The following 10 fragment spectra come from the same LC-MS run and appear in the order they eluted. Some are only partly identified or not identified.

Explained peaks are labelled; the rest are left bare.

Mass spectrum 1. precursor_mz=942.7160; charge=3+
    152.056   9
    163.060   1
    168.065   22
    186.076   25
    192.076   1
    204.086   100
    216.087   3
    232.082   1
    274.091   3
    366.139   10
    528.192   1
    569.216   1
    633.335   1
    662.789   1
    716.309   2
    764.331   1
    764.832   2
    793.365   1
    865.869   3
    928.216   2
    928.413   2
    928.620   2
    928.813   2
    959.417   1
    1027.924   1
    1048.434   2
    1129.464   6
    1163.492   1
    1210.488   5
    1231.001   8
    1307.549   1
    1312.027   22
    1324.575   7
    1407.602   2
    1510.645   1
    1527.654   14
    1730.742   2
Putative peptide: no reliable match

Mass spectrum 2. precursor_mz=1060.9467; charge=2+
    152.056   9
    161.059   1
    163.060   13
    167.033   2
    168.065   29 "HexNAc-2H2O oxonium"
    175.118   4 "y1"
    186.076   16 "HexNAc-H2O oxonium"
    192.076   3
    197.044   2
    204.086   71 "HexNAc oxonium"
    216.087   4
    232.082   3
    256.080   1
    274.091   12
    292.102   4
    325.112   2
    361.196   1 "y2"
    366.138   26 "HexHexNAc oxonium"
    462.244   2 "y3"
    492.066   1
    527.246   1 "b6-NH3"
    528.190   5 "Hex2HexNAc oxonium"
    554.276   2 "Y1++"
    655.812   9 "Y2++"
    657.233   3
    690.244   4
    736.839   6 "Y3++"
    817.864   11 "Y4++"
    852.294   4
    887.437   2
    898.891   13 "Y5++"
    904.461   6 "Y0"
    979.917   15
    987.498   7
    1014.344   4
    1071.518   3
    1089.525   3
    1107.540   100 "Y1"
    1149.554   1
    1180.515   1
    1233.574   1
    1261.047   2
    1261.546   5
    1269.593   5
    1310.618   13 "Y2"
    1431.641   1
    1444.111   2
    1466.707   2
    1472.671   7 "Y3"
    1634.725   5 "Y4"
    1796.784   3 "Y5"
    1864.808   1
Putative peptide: GASNLTWR, glycosylated (about 1216 Da of glycan, composition uncertain)
Match confidence: probable
Lower-ranked matches: nothing close

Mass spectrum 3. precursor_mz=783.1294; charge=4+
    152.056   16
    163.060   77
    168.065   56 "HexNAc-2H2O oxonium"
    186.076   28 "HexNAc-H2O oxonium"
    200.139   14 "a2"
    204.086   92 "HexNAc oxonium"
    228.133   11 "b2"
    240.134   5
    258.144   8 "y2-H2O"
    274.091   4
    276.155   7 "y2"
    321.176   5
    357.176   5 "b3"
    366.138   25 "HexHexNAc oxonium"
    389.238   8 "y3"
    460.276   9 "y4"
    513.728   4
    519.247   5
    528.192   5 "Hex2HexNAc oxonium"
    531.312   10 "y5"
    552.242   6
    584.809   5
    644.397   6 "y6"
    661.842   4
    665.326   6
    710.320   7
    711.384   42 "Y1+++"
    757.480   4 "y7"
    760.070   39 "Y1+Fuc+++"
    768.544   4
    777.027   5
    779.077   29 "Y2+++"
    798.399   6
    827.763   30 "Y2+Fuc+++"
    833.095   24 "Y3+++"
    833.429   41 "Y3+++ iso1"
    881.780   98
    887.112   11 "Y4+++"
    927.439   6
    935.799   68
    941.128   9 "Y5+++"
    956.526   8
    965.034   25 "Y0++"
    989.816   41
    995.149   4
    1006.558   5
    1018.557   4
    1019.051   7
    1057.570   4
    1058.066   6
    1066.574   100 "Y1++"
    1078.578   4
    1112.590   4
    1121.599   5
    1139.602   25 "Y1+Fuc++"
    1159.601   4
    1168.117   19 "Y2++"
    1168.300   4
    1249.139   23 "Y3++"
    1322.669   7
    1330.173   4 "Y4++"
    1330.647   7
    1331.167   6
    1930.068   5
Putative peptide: NLEKN[+1200.4280]STKQEILAALEK
Match confidence: probable
Lower-ranked matches: nothing close

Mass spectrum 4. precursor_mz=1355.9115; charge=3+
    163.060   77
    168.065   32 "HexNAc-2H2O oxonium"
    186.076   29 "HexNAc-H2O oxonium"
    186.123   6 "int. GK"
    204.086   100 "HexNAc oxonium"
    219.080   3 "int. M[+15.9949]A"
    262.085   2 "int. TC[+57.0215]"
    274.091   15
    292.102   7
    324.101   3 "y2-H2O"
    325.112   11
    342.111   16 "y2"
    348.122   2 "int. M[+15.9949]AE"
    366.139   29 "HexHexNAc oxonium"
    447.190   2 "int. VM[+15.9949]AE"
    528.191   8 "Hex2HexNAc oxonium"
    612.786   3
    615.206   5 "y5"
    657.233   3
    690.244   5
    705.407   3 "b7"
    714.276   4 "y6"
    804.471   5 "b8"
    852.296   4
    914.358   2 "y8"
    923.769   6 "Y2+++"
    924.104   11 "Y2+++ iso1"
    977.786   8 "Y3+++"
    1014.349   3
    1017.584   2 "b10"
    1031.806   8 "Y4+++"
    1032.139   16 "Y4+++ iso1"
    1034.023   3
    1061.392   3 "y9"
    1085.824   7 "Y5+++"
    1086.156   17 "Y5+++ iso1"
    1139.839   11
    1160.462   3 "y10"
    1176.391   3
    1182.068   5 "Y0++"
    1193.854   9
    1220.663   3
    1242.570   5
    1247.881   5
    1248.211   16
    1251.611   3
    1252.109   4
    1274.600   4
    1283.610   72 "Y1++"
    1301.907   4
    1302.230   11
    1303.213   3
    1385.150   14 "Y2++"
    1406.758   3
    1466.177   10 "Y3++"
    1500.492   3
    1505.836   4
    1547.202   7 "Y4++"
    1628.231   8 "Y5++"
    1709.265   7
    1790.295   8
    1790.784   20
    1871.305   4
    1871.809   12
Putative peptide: LAGKPTHVNVSVVM[+15.9949]AEVDGTC[+57.0215]Y with an N-glycan of about 1703 Da, composition not settled
Match confidence: probable
Lower-ranked matches: nothing close

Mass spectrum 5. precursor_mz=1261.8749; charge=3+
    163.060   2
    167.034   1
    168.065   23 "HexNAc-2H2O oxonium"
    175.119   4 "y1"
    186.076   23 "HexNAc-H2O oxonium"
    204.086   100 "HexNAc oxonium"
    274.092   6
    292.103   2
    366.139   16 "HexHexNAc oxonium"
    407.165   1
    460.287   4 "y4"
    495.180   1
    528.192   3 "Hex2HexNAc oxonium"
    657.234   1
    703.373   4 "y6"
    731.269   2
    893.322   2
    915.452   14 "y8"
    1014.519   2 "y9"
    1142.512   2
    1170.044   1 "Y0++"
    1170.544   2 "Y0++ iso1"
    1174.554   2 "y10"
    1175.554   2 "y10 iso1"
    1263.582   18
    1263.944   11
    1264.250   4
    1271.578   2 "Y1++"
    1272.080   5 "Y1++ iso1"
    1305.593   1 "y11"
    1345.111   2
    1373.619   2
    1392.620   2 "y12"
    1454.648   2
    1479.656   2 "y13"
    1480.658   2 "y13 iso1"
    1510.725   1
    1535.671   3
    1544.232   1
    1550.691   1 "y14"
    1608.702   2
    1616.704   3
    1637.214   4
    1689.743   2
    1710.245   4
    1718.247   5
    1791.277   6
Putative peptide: GLTFQQNASSMC[+57.0215]VPDQDTAIR with an N-glycan of about 1445 Da, composition not settled
Match confidence: probable
Lower-ranked matches: nothing close

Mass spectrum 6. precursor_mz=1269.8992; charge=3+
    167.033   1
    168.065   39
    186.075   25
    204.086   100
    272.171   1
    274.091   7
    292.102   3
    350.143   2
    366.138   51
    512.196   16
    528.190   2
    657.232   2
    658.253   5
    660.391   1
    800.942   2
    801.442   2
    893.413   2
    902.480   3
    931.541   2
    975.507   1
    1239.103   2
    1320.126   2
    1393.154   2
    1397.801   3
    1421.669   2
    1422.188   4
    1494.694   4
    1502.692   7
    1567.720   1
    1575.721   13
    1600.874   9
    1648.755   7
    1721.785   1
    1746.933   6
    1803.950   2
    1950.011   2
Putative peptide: unidentified

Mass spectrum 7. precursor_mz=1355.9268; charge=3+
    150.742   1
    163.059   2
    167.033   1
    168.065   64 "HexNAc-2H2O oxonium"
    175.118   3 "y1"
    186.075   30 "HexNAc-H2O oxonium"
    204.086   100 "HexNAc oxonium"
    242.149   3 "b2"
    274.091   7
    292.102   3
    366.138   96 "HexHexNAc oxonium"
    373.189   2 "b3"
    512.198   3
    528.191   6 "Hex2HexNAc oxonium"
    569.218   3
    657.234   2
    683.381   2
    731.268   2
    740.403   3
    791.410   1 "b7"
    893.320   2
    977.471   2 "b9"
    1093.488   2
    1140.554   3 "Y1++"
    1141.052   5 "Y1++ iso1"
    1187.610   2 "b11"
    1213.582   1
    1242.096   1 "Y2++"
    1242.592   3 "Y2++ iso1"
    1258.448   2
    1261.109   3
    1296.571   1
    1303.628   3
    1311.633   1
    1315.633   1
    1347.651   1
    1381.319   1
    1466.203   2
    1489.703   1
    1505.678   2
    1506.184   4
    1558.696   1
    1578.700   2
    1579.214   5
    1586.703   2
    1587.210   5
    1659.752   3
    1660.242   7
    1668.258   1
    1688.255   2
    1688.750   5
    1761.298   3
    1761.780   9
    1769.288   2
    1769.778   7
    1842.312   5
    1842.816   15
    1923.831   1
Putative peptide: IQMLSFAGEPLPQNSSMAR with an N-glycan of about 1988 Da, composition not settled, taking the precursor as the M+1 isotope peak
Match confidence: probable
Lower-ranked matches: nothing close

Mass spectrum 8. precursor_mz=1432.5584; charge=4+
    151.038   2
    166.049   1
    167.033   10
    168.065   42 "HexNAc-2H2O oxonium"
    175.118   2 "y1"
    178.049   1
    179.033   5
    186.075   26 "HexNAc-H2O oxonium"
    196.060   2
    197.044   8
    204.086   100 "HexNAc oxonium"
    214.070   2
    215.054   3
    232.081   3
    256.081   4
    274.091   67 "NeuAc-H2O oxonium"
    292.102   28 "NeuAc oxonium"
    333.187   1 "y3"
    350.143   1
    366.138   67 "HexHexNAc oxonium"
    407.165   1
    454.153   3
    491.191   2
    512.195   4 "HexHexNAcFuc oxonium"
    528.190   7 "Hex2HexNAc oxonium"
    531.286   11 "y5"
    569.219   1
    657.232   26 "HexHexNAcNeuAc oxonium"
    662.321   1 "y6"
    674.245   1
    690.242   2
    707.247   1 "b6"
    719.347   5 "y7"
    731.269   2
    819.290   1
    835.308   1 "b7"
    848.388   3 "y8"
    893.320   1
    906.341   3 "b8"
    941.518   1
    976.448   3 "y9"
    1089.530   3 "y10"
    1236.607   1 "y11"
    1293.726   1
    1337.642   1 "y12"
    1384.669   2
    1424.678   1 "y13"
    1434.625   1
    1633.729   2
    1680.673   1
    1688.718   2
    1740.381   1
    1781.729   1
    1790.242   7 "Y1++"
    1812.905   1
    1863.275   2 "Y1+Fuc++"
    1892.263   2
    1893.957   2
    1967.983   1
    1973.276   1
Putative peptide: SC[+57.0215]GEC[+57.0215]IQAGPNC[+57.0215]GWC[+57.0215]TN[+2350.8304]STFLQEGMPTSAR
Match confidence: probable
Lower-ranked matches: nothing close

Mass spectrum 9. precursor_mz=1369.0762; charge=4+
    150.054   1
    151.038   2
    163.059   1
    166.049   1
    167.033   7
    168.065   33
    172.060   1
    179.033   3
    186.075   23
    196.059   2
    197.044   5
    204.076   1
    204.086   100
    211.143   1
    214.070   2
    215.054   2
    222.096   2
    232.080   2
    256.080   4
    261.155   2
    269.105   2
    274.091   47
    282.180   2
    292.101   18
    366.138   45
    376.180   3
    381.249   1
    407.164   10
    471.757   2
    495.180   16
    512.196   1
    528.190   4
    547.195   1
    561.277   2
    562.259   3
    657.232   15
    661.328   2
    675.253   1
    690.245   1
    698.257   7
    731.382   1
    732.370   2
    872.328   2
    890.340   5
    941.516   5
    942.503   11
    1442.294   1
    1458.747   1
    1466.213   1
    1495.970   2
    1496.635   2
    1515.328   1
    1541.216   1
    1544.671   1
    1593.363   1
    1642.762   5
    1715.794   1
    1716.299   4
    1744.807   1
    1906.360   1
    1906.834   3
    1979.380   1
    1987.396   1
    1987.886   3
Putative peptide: not identified

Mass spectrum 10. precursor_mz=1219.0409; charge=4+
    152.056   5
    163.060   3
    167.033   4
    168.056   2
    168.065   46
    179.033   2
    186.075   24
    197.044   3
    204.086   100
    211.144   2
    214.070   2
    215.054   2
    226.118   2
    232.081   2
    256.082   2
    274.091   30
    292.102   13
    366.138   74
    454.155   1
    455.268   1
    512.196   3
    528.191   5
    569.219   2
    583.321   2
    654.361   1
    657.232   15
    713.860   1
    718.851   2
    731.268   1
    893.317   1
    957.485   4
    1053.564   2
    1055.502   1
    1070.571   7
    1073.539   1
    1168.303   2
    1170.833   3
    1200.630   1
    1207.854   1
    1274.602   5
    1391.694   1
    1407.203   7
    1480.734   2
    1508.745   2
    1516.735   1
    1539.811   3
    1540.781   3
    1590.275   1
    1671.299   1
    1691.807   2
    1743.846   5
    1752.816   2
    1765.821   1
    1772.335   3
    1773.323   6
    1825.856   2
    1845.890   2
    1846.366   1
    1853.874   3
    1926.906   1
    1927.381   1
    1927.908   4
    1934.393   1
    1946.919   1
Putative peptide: none found

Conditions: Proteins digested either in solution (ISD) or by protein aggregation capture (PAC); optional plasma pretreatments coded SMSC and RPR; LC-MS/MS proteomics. Protease: trypsin. Fragment ions were generated by HCD.